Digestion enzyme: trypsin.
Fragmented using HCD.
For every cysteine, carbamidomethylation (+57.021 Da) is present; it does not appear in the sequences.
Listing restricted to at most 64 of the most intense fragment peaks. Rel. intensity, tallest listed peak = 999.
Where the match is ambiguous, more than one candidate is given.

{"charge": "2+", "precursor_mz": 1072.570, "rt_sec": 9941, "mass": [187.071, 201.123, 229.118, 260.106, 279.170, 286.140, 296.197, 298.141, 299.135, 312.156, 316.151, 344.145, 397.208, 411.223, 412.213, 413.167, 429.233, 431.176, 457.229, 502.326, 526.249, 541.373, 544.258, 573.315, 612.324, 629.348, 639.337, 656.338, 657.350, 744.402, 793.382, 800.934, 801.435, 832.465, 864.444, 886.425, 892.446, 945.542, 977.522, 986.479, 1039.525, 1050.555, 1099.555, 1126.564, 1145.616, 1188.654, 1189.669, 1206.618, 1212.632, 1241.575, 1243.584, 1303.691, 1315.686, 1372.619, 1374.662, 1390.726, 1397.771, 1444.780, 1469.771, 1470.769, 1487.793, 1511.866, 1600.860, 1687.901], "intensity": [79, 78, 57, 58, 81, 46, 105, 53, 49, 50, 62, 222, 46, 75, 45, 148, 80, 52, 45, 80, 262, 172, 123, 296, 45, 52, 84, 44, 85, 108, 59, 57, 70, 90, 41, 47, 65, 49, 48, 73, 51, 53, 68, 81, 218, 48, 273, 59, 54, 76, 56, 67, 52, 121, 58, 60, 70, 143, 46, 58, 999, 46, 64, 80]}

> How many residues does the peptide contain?
Peptide length = 19 residues.

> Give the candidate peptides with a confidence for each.
LDDLSLPSNPFLCGILIQ(deam)K
P(correct): 0.99

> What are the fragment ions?
201.123 -> a2, 229.118 -> b2, 299.135 -> int(PSN), 316.151 -> a3, 344.145 -> b3, 429.233 -> a4, 431.176 -> int(DDLS), 457.229 -> b4, 502.326 -> y4, 526.249 -> b5-18, 544.258 -> b5, 629.348 -> a6, 639.337 -> b6-18, 656.338 -> int(PSNPFL), 657.350 -> b6, 744.402 -> y13^2, 800.934 -> y14^2, 801.435 -> y14^2 13C, 832.465 -> y7, 945.542 -> y8, 1189.669 -> y10, 1303.691 -> y11, 1390.726 -> y12, 1469.771 -> y13-18, 1470.769 -> y13-17, 1487.793 -> y13, 1600.860 -> y14, 1687.901 -> y15

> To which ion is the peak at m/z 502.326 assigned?
The peak at m/z 502.326 is assigned to y4, which represents the last 4 residues (LIQK), charge 1+.